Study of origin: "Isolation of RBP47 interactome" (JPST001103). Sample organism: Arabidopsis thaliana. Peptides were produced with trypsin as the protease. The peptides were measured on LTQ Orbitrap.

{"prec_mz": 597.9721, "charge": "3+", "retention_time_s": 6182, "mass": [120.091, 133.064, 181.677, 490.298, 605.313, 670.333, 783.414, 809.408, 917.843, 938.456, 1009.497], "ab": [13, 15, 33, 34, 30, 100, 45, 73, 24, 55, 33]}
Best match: HTVFGQIAEGFDTLTR (strong, 90%)
Formula: C80H122N22O25; Theoretical neutral mass: 1790.8951 Da; Precursor mass error: -0.4 ppm; Precursor neutral mass: 1790.894 Da
Annotation:
490.298 y(4)
809.408 y(7)
938.456 y(8)
1009.497 y(9)
670.333 b(6)
783.414 b(7)